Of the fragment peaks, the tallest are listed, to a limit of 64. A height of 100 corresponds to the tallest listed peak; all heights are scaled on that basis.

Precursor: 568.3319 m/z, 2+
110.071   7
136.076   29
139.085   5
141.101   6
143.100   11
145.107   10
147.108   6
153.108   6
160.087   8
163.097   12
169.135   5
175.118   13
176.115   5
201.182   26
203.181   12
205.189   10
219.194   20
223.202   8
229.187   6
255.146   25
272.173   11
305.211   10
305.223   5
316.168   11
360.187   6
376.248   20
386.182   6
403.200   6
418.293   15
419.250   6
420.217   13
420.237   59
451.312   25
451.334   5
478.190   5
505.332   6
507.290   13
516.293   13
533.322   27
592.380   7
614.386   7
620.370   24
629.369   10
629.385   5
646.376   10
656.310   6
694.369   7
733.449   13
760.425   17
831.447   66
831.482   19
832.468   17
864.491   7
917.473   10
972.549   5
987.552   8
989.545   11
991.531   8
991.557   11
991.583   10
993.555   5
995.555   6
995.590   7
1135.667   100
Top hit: (+304.21)-AMLLMPR
Estimated confidence: 0.99
Mods: an iTRAQ 8-plex tag on the N-terminus | Molecular formula: C43[13C]7H90N13[15N]O11S2 | Error: -6.0 ppm | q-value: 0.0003 | From protein: Phenylalanine--tRNA ligase alpha subunit (pheS, A0A097QUM2) | Location: 332-338 | Neutral mass: 1134.649 Da
Assigned peaks: 175.118 is y1, 255.146 is y2-NH3, 272.173 is y2, 305.211 is tag ion, 376.248 is b1, 386.182 is y3-NH3, 507.290 is b2, 516.293 is y4, 592.380 is a3, 620.370 is b3, 629.385 is y5, 733.449 is b4, 760.425 is y6, 864.491 is b5

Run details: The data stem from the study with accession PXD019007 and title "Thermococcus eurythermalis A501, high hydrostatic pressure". The sample was obtained from Thermococcus eurythermalis. Experimental condition: strain: A501; material: cells; medium: Thermococcales rich medium; genome: CP008887-CP008888. Digestion was done with trypsin. For these measurements the instrument was TripleTOF 5600.